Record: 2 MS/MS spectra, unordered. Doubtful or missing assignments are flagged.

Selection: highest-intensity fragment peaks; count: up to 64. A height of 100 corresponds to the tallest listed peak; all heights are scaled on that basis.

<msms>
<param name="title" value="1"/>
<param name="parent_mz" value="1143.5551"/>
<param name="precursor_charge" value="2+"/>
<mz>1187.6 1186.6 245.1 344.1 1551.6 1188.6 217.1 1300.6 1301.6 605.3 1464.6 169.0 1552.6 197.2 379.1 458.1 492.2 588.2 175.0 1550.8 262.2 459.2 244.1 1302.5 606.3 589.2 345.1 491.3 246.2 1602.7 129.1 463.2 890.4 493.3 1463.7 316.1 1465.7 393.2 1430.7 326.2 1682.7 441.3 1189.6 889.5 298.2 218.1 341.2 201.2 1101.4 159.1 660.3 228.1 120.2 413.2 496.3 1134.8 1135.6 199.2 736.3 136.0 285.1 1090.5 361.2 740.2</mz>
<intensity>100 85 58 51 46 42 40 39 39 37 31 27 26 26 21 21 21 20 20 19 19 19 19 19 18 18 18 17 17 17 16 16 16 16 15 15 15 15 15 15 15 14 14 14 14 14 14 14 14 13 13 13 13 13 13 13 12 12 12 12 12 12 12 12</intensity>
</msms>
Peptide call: FPVFNMSYNPAENAVLLCTR (very strong)
Annotation: y1 +R at 175.0 | y3 +CT at 379.1 | y4 +L at 492.2 | y5 +L at 605.3 | y8 +NAV at 889.5 | y11 +PAE at 1186.6 | y12 +N at 1300.6 | y13 +Y at 1463.7 | y14 +S at 1550.8 | b2 +FP at 245.1 | b3 +V at 344.1 | b4 +F at 491.3 | b6 +NM at 736.3 | y3-H2O at 361.2 | b2-NH3 at 228.1 | b3-H2O at 326.2 | a2 at 217.1 | a3 at 316.1 | a4 at 463.2 | b5-NH3 or y5-NH3 at 588.2 | p-H2O++ at 1134.8 | imm Y at 136.0 | y5 isotope at 606.3 | y12 isotope at 1301.6

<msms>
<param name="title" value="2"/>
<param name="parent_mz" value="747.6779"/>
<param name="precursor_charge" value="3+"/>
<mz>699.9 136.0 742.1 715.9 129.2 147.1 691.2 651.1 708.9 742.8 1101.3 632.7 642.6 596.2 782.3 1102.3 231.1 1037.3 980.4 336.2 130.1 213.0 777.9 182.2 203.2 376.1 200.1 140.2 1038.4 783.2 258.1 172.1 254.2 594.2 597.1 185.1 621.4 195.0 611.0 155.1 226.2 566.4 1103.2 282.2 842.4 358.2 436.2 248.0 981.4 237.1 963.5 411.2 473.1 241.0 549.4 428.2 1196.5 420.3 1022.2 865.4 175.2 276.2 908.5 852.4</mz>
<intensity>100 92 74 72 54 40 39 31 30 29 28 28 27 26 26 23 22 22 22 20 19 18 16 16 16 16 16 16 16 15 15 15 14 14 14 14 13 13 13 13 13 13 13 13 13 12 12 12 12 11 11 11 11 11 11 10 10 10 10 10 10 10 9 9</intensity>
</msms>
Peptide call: QAVEMKNDKSEEEQ[+0.9840]SSSSVK (moderate); else QAVEMKN[+0.9840]DKSEEEQSSSSVK (very weak)
Annotation (first sequence): y1 +K at 147.1 | y4 +SSV at 420.3 | y5++ +S at 254.2 | y6 +S at 594.2 | y8 +EQ[+0.9840] at 852.4 | y14++ at 777.9 | y15++ +K at 842.4 | b2 +QA at 200.1 | b4 +VE at 428.2 | b10++ at 566.4 | y1-H2O at 129.2 | b2-H2O at 182.2 | b3-NH3 at 282.2 | b4-NH3 at 411.2 | a2 at 172.1 | p-H2O+++ at 742.1

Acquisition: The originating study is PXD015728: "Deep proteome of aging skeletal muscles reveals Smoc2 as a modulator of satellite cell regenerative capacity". The biological source of the sample is Homo sapiens. Enzyme used for proteolysis: trypsin. Spectra were acquired on Orbitrap Fusion Lumos. MS2 resolution: low (0.5 m/z tolerance).